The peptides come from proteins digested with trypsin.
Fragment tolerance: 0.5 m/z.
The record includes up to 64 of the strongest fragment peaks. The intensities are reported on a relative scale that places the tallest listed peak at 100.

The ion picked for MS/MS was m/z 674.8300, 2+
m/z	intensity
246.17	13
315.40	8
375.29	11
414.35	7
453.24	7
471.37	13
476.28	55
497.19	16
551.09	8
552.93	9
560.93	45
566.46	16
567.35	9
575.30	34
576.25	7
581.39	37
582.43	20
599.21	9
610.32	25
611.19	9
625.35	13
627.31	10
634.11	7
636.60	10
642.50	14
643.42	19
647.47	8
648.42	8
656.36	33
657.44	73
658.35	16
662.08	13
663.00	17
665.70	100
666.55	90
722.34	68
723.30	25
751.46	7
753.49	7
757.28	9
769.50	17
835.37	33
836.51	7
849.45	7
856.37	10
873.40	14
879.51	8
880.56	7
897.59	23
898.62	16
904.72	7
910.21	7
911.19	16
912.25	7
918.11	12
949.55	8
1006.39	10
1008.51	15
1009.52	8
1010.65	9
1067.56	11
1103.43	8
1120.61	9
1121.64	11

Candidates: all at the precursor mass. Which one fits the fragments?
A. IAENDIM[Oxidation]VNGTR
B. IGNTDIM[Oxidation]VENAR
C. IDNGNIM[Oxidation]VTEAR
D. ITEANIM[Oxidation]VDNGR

C, peptide IDNGNIM[Oxidation]VTEAR. Matched b and y ions: 2 for A, 2 for B, 13 for C and 2 for D.

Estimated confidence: secure
Assigned peaks:
y2	246.17
y3	375.29
y4	476.28
b5-NH3	497.19
y10 2+	560.93
y5	575.30
y5 M+1	576.25
b6-NH3	610.32
b6-NH3 M+1	611.19
b6	627.31
precursor-H2O 2+	665.70
y6	722.34
y6 M+1	723.30
b7-NH3	757.28
y7	835.37
y7 M+1	836.51
b8-NH3	856.37
b8	873.40
y8	949.55
y9	1006.39
b10	1103.43
y10	1120.61